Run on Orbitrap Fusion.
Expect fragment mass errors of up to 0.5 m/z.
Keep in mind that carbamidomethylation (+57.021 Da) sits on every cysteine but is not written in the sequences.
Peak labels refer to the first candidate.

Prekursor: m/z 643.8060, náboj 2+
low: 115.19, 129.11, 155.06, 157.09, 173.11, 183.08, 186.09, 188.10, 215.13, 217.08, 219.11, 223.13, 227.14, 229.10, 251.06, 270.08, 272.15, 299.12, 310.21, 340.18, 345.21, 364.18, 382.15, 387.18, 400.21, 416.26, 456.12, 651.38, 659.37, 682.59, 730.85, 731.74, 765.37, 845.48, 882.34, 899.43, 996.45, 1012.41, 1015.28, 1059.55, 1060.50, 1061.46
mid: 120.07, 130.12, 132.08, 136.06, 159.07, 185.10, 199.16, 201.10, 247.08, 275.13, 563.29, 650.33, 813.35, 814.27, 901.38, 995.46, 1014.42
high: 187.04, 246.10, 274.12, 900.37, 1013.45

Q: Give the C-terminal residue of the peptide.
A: Arginine, written R.

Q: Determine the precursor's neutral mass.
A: By the relation M = (m/z − 1.00728) × 2, M is 1285.597 Da.

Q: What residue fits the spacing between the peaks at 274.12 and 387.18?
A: A residue mass of 113.08, that of leucine or isoleucine (L/I), matches the observed gap of 113.06.

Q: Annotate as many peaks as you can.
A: {"y1+ +R[Label:13C(6)15N(4)]": 185.10, "y2+ +S": 272.15, "y3+ +Q": 400.21, "y4+ +Y": 563.29, "y5+ +S": 650.33, "y6+ +Y": 813.35, "y7+ +S": 900.37, "y8+ +L": 1013.45, "b2+ +SW": 274.12, "b3+ +L": 387.18, "y3-H2O+": 382.15, "y7-H2O+": 882.34, "y8-H2O+": 995.46, "b4-H2O+": 456.12, "a2+": 246.10, "imm(Y)": 136.06, "imm(W)": 159.07, "y5+ 13C": 651.38, "y6+ 13C": 814.27, "y7+ 13C": 901.38, "y8+ 13C": 1014.42}

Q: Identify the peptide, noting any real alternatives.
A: SWLSYSYQSR[Label:13C(6)15N(4)]
P(correct): 0.99